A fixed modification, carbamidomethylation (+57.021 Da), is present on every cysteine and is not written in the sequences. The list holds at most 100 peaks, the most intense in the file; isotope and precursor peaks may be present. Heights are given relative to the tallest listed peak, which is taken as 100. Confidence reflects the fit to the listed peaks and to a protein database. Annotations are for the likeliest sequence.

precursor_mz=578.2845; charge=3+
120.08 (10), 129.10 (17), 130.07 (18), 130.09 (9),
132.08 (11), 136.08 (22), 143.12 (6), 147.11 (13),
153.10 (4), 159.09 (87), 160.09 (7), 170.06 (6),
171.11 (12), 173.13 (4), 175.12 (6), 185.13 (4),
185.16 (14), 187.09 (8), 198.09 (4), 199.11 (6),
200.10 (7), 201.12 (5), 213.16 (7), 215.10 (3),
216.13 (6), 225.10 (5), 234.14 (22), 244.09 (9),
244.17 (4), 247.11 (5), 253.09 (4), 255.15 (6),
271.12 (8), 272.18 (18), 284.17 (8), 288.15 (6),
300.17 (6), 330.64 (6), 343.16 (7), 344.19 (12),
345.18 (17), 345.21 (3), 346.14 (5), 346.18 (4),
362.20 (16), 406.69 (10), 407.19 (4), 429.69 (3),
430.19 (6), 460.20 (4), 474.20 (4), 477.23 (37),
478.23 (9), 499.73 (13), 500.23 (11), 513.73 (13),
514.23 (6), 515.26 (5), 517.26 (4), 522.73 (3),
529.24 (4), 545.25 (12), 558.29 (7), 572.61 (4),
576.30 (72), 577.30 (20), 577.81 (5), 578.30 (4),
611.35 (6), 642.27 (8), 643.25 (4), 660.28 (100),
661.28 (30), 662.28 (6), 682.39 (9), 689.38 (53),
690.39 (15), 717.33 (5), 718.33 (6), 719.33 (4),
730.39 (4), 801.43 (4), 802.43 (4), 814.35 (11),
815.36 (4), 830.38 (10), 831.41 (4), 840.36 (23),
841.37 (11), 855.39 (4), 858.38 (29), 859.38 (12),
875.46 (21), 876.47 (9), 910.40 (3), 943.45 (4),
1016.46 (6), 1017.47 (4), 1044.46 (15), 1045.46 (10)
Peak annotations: 660.28 -> b5 | 159.09 -> imm W | 576.30 -> y5 | 689.38 -> y6 | 477.23 -> y4 | 661.28 -> b5 iso1 | 858.38 -> b7 | 840.36 -> b7-H2O | 234.14 -> y2 | 875.46 -> y7 | 577.30 -> y5 iso1 | 272.18 -> WI-CO internal | 129.10 -> y1-H2O | 345.18 -> y3-NH3 | 362.20 -> y3 | 1044.46 -> b8 | 690.39 -> y6 iso1 | 185.16 -> IV-CO internal | 513.73 -> b8-H2O 2+ | 147.11 -> y1 | 171.11 -> PT-CO internal | 545.25 -> b4 | 859.38 -> b7 iso1 | 344.19 -> y3-H2O | 841.37 -> b7-H2O iso1 | 1045.46 -> b8 iso1 | 830.38 -> a7 | 244.09 -> DQ internal | 130.09 -> y1-NH3 | 876.47 -> y7 iso1 | 478.23 -> y4 iso1 | 271.12 -> b2-NH3 | 642.27 -> b5-H2O | 213.16 -> IV internal | 160.09 -> imm W iso1 | 343.16 -> VDQ internal | 558.29 -> y5-H2O | 288.15 -> b2 | 514.23 -> b8-H2O 2+ iso1 | 330.64 -> b5 2+ | 1016.46 -> a8 | 430.19 -> VDQS internal | 662.28 -> b5 iso2 | 199.11 -> PT internal | 300.17 -> WI internal | 216.13 -> y2-H2O | 529.24 -> RQED internal | 643.25 -> b5-NH3 | 517.26 -> a4 | 346.18 -> y3-NH3 iso1 | 460.20 -> y4-NH3 | 1017.47 -> a8 iso1 | 215.10 -> VD internal | 429.69 -> b7 2+ | 522.73 -> b8 2+
Match: MRQEDPTWIVDQSK - 99%
Modifications: none
Monoisotopic mass: 1731.8250 Da
Mass error: +3.8 ppm
Explained intensity: 75%
Bonds covered: 10 of 13
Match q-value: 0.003
Precursor neutral mass: 1731.832 Da

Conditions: Digestion: trypsin. The spectra come from Q Exactive, and fragmentation was by HCD.